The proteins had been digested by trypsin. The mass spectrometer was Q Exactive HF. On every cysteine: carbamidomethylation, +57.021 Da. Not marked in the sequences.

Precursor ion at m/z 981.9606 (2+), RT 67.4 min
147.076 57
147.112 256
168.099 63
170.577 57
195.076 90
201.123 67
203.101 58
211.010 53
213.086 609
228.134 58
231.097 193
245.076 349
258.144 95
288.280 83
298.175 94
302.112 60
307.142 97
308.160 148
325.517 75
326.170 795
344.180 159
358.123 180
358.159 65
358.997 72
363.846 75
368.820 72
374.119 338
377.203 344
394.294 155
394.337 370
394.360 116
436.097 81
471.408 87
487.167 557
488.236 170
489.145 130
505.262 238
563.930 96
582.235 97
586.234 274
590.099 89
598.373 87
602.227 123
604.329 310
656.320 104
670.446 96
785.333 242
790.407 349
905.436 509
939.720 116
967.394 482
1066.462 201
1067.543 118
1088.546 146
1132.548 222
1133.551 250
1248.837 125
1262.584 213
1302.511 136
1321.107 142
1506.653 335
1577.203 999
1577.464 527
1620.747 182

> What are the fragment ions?
y1	147.112
a2	203.101
b2-18	213.086
b2	231.097
y2-18	258.144
b3-18	326.170
b3	344.180
internal LDE	358.159
internal DEE	374.119
y3	377.203
y4-17	488.236
internal DEED	489.145
y4	505.262
y5	604.329
y6	790.407
y7	905.436
y9	1133.551
y10	1262.584
y12	1506.653

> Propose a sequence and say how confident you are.
ETILDEEDIDWVQTEK
Chance of being right: 0.99

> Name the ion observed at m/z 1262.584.
Ion y10 is the peak at m/z 1262.584: the last 10 residues (EDIDWVQTEK), charge 1+.